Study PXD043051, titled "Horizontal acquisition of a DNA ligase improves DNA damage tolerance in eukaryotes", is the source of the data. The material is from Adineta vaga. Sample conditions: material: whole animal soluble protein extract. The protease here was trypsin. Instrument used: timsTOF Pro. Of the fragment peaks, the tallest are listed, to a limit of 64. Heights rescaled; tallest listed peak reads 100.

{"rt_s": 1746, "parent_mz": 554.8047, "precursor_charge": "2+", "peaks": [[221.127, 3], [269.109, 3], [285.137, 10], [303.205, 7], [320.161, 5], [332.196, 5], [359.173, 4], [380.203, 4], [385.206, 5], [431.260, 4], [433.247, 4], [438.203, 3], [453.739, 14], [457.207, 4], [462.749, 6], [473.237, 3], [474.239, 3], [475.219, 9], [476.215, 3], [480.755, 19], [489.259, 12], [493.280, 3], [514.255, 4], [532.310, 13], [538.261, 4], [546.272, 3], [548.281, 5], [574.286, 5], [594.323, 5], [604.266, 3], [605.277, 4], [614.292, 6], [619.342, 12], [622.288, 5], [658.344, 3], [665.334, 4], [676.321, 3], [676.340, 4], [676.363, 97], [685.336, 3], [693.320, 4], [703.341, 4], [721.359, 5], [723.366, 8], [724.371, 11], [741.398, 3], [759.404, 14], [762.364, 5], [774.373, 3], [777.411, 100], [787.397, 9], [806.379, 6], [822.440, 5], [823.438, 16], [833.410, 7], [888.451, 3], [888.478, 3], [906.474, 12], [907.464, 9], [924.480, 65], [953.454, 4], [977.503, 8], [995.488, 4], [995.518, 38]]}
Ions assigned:
* 303.205 = y3+
* 431.260 = y4+
* 532.310 = y5+
* 619.342 = y6+
* 676.363 = y7+
* 777.411 = y8+
* 924.480 = y9+
* 462.749 = y9++
* 995.518 = y10+
* 332.196 = b3+
* 433.247 = b4+
* 759.404 = y8-H2O+
* 380.203 = y8-H2O++
* 906.474 = y9-H2O+
* 907.464 = y9-NH3+
* 453.739 = y9-H2O++
* 977.503 = y10-H2O+
* 489.259 = y10-H2O++
* 888.451 = b9-NH3+
* 320.161 = int. AFT
Sequences that fit:
1. IAFTGSTQVGK 99%
Modified residues: none | Calculated mass: 1107.5924 Da | Mass error: +2.2 ppm | Residues whose order the peaks leave open: V9-K11